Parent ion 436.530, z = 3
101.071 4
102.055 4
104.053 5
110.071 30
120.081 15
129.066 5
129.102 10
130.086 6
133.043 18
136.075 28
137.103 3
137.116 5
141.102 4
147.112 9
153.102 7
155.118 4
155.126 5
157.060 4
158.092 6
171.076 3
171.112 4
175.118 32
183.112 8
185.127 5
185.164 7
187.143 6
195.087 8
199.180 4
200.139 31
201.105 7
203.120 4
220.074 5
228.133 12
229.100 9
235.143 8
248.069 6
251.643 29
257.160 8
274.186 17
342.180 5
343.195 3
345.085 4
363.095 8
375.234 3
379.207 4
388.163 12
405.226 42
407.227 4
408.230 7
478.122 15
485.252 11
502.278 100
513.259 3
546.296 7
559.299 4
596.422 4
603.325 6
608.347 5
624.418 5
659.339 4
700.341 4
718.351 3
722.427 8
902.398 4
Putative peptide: NLC[Carbamidomethyl]SDDTPMVR (good)
Modified residues: carbamidomethylation on C3 | Elemental formula: C51H86N16O20S2 | Taxon: Homo sapiens | Measured neutral mass: 1306.568 Da | Order taken from the database: N1-L2, S4-D5
What each peak is:
imm(M)	104.053
imm(C(cam))	133.043
y1-NH3	158.092
y1	175.118
a2	200.139
internal PM-CO	201.105
internal C[Carbamidomethyl]S-CO	220.074
b2	228.133
internal PM	229.100
internal C[Carbamidomethyl]S	248.069
y4 2+	251.643
y2-NH3	257.160
y2	274.186
internal C[Carbamidomethyl]SD-H2O	345.085
internal C[Carbamidomethyl]SD	363.095
b3	388.163
y3	405.226
internal C[Carbamidomethyl]SDD	478.122
y4-NH3	485.252
y4	502.278
y5	603.325
y6-H2O	700.341
y6	718.351
y8-H2O	902.398

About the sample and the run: organism=Homo sapiens. Recorded for this sample: strain: HEK293; material: cells; extract: total proteome; method: SILAC labelling; fraction: 10. Protease: trypsin. Fragmented by HCD.